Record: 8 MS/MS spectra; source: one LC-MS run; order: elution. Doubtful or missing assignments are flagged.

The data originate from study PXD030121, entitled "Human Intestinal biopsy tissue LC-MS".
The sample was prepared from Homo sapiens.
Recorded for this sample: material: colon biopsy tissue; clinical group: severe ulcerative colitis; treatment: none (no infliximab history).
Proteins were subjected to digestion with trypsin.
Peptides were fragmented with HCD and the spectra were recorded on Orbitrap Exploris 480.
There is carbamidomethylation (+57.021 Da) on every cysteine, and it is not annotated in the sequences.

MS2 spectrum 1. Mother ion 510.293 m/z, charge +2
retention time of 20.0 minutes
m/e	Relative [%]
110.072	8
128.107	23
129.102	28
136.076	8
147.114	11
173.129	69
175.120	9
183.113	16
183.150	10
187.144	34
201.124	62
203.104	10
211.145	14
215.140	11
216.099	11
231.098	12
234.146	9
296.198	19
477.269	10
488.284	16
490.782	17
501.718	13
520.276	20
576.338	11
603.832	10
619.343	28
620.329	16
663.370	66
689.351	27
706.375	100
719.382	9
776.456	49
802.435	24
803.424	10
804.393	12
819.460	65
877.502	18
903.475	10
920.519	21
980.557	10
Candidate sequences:
1. VTISVDK[Carbamyl]SK | 90%
Calculated monoisotopic mass: 1018.5659 Da; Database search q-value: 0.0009; Taxon: Homo sapiens; Residues whose order the peaks leave open: D6-K7
Matched peaks:
  129.102 y1-H2O
  147.114 y1
  173.129 a2
  183.113 b2-H2O
  187.144 internal TI-CO
  201.124 b2
  215.140 internal TI
  234.146 y2
  296.198 b3-H2O
  520.276 y4
  619.343 y5
  689.351 y6-NH3
  706.375 y6
  802.435 y7-NH3
  819.460 y7
  903.475 y8-NH3
  920.519 y8

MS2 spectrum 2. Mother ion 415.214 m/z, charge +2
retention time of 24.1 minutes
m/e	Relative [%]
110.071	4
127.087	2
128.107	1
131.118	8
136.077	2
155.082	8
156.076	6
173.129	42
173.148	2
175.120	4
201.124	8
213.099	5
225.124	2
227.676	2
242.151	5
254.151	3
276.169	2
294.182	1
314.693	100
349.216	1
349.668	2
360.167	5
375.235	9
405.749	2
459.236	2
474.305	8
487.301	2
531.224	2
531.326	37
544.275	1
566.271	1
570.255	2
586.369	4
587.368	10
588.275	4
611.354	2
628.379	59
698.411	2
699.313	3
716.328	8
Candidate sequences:
1. LQEVFGH | 90%
Calculated monoisotopic mass: 828.4130 Da; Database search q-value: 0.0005; Taxon: Homo sapiens; Residues whose order the peaks leave open: none
Matched peaks:
  110.071 immonium H
  156.076 y1
  213.099 y2
  225.124 b2-NH3
  242.151 b2
  349.668 y6-H2O(2+)
  360.167 y3
  459.236 y4
  588.275 y5
  699.313 y6-NH3
  716.328 y6

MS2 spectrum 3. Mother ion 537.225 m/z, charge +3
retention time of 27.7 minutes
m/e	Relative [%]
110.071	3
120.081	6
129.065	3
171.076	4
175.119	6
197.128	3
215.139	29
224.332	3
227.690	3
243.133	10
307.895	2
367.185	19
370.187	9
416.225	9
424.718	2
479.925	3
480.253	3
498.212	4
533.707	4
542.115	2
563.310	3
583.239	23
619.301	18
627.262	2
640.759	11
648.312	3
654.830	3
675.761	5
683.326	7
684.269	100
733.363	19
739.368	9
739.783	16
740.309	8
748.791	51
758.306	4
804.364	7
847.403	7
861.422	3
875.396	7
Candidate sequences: none found

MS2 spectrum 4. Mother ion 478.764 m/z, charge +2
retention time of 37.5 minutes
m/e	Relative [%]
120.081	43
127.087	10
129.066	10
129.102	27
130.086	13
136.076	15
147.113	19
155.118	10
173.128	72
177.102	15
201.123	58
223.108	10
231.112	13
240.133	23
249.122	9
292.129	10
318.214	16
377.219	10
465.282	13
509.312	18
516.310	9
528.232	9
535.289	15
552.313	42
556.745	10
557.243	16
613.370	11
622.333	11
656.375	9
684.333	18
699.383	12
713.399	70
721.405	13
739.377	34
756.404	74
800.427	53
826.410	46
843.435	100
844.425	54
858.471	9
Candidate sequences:
1. LSGFSFK[Carbamyl]K | 90%
Calculated monoisotopic mass: 955.5127 Da; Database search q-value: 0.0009; Taxon: Homo sapiens; Residues whose order the peaks leave open: none
Matched peaks:
  120.081 immonium F
  129.102 y1-H2O
  130.086 y1-NH3
  147.113 y1
  173.128 a2
  201.123 b2
  240.133 b3-H2O
  292.129 internal SGF
  318.214 y2
  465.282 y3
  535.289 y4-NH3
  552.313 y4
  699.383 y5
  739.377 y6-NH3
  756.404 y6
  826.410 y7-NH3
  843.435 y7

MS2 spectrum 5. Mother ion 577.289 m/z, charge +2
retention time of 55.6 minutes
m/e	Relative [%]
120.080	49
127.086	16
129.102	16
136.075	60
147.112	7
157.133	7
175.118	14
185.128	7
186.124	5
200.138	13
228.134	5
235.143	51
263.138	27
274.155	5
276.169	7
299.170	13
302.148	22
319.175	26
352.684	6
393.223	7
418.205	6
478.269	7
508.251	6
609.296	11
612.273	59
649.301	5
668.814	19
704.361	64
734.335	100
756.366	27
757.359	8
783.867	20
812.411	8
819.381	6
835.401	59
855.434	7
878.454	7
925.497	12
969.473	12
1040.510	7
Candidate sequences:
1. FK[Carbamyl]MPEMSIK | 90%
Calculated monoisotopic mass: 1152.5671 Da; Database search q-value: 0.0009; Taxon: Homo sapiens; Residues whose order the peaks leave open: F1-K2, P4-E5, M6-I8
Matched peaks:
  120.080 immonium F
  129.102 y1-H2O
  147.112 y1
  302.148 b2-NH3
  319.175 b2
  352.684 y6(2+)
  418.205 y7(2+)
  478.269 y4
  704.361 y6
  835.401 y7

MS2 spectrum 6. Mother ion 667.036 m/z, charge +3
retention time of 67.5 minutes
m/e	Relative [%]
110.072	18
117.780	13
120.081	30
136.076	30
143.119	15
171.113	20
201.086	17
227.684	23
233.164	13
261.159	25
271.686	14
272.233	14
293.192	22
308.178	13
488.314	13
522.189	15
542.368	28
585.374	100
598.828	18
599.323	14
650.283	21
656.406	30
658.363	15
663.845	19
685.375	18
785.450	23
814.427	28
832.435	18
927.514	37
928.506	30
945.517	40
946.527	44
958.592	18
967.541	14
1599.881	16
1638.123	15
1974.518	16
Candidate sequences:
1. LFIFHSSLPTAEAPGK[Carbamyl]LK | 35%
2. something unlisted | 65%
Matched peaks:
  110.072 immonium H
  120.081 immonium F
  201.086 internal AE
  233.164 a2
  261.159 b2
  293.192 y5(2+)
  488.314 y4
  585.374 y5
  598.828 b11-H2O(2+)
  656.406 y6
  658.363 b5
  785.450 y7
  814.427 b7-H2O
  832.435 b7
  927.514 b8-H2O
  945.517 b8
  946.527 b8 iso1

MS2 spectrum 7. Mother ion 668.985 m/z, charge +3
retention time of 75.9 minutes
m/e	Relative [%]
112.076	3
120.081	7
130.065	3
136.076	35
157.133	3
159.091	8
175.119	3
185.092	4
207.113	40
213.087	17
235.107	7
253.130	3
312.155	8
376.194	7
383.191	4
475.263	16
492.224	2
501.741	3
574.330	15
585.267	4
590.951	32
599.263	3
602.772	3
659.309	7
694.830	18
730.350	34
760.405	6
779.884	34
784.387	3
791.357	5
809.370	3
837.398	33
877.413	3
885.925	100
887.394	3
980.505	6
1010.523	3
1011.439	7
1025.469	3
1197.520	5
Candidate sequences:
1. AYPDVAALSDGYWVVSNR plus a sodium ion in place of a proton (+21.982 Da), site not determined | 90%
Taxon: Homo sapiens
Matched peaks:
  136.076 immonium Y
  159.091 immonium W
  175.119 y1
  185.092 internal PD-CO
  207.113 a2
  213.087 internal PD
  235.107 b2
  312.155 internal PDV
  376.194 y3
  383.191 internal PDVA
  475.263 y4
  574.330 y5
  590.951 y16(3+)
  602.772 y10(2+)
  659.309 y11(2+)
  694.830 y12(2+)
  730.350 y13(2+)
  760.405 y6
  779.884 y14(2+)
  837.398 y15(2+)
  877.413 y16-NH3(2+)
  885.925 y16(2+)

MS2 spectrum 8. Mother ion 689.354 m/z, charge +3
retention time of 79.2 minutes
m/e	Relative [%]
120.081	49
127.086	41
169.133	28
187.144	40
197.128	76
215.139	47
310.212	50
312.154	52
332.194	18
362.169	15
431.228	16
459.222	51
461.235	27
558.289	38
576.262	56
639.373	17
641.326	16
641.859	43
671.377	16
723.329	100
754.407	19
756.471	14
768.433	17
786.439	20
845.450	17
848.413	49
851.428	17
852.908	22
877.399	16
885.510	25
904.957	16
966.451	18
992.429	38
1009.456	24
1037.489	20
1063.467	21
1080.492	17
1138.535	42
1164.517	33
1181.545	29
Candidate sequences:
1. ITLPVDFVTADK[Carbamyl]FDENAK | 90%
Calculated monoisotopic mass: 2065.0368 Da; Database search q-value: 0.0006; Taxon: Homo sapiens; Residues whose order the peaks leave open: I1-T2, L3-D6, D11-K12, N16-K18
Matched peaks:
  120.081 immonium F
  187.144 a2
  197.128 b2-H2O
  215.139 b2
  310.212 b3-H2O
  312.154 internal PVD
  332.194 y3
  362.169 y6(2+)
  459.222 internal PVDF
  461.235 y4
  558.289 internal PVDFV
  576.262 y5
  639.373 b6
  723.329 y6
  768.433 b7-H2O
  786.439 b7
  877.399 y7-NH3
  885.510 b8
  992.429 y8-NH3
  1009.456 y8
  1063.467 y9-NH3
  1080.492 y9
  1164.517 y10-NH3
  1181.545 y10